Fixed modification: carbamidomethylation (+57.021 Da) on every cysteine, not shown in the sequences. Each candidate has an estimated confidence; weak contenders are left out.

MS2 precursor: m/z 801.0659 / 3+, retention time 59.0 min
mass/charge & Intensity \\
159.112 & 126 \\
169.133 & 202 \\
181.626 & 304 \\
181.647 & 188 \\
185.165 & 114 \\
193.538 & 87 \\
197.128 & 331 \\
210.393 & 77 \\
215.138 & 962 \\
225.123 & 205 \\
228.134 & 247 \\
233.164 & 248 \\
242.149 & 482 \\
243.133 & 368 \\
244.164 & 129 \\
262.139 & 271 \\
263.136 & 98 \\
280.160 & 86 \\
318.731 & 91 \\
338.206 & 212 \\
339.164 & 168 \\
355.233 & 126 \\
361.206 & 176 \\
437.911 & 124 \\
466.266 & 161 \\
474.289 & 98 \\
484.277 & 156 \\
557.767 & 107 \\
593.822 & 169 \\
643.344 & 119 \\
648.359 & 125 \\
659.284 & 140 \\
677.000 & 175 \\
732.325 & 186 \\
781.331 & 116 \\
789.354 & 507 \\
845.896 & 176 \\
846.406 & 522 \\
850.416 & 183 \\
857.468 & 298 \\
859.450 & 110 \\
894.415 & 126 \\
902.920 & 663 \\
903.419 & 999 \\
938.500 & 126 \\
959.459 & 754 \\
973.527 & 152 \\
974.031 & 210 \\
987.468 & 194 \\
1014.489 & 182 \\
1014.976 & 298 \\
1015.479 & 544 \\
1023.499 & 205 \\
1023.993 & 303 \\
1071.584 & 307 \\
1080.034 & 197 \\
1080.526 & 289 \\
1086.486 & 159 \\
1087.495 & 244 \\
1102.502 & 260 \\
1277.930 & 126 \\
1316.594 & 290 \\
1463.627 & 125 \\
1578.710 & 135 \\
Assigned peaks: 262.139 y2 +DK; 361.206 y3 +V; 474.289 y4 +L; 648.359 y6 +SS; 850.416 y8 +SD; 987.468 y9 +H; 1102.502 y10 +D; 1316.594 y12 +DV; 732.325 y13++ +F; 789.354 y14++ +N; 845.896 y15++ +L; 902.920 y16++ +N; 959.459 y17++ +L; 1023.499 y18++ +Q; 1080.034 y19++ +L; 243.133 b2 +EI; 484.277 b4 +LQ; 894.415 y16-NH3++; 1014.489 y18-H2O++; 1014.976 y18-NH3++; 225.123 b2-H2O; 338.206 b3-H2O; 466.266 b4-H2O; 215.138 a2; 228.134 internal LN; 242.149 internal LQ; 355.233 internal ILQ; 903.419 y16++ isotope; 1015.479 y18-NH3++ isotope; 1023.993 y18++ isotope
Match: EILQLNLNFDVDHSDSSLVDK (confidence 0.99)
Molecular formula: C104H165N27O38; Precursor mass error: -2.1 ppm; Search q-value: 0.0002; Neutral mass: 2400.176 Da; Order taken from the database: E1-I2, D10-V11, S14-D15, D20-K21

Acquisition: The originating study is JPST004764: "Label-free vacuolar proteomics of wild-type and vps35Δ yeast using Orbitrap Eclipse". The origin of the sample is Saccharomyces cerevisiae. Conditions of this sample: strain: BY4741; material: isolated vacuoles; genotype: wild type; time: stationary phase. The proteins underwent trypsin digestion. How were the spectra acquired? On Orbitrap Eclipse, using HCD.